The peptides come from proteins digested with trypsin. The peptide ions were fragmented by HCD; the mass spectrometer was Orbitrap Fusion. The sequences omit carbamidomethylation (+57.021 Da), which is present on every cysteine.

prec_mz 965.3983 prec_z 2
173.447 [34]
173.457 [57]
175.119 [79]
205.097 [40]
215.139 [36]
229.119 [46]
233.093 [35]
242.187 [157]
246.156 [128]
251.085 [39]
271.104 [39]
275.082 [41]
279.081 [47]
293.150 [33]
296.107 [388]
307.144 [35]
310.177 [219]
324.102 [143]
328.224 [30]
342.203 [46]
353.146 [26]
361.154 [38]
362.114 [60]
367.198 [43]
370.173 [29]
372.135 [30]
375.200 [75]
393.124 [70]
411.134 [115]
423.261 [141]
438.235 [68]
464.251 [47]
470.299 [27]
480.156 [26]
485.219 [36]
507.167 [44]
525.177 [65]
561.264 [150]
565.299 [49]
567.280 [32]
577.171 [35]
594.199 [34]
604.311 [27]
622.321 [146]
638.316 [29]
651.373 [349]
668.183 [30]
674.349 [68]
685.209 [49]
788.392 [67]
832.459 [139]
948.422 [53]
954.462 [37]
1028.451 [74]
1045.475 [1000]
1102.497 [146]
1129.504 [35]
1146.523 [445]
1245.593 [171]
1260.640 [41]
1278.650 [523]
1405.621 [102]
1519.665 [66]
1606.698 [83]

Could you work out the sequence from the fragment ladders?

For precursor m/z 965.3983 and charge 2+: neutral mass 1928.782 Da.

From a start of water plus a proton (19.018), the y ions read from the C-terminal end:
y1 175.119: +156.101 = R
y2 246.156: +71.037 = A
y3 375.200: +129.044 = E
y(n) 561.264: +186.064 = a gap that could be W, or A + D, or E + G
y(n) 674.349: +113.085 = L/I
y(n) 788.392: +114.043 = N
y(n) 948.422: +160.030 = C(+57.02)
y(n) 1045.475: +97.053 = P
y(n) 1146.523: +101.048 = T
y(n) 1245.593: +99.070 = V
y(n) 1405.621: +160.028 = C(+57.02)
y(n) 1519.665: +114.044 = N
y(n) 1606.698: +87.033 = S
Intact peptide (MH+) less the final y ion: 323.09 = a gap that could be C(+57.02) + Y

For the b series, read from the N-terminus and start from a proton (1.007):
b2 324.102: +323.095 = a gap that could be C(+57.02) + Y
b3 411.134: +87.032 = S
b4 525.177: +114.043 = N
b5 685.209: +160.032 = C(+57.02)

Partial sequence: {323.095}SNCVTPCNL{186.064}EAR. Any L could be I.

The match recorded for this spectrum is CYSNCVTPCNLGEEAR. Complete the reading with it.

323.095 = C[+57.0215]Y (calculated 323.094)
186.064 = GE (calculated 186.064)
Peptide mass: 1928.782 Da (calculated).

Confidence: 99%
Peak identities: 1045.475 is y9; 1146.523 is y10; 296.107 is a2; 1245.593 is y11; 561.264 is y5; 324.102 is b2; 246.156 is y2; 411.134 is b3; 1405.621 is y12; 1606.698 is y14; 175.119 is y1; 375.200 is y3; 1028.451 is y9-NH3; 393.124 is b3-H2O; 674.349 is y6; 788.392 is y7; 1519.665 is y13; 525.177 is b4; 362.114 is int(SNC); 948.422 is y8; 685.209 is b5; 507.167 is b4-H2O; 275.082 is int(NC); 361.154 is int(CVT); 485.219 is int(PCNL); 1129.504 is y10-NH3; 668.183 is b5-NH3; 372.135 is int(PCN)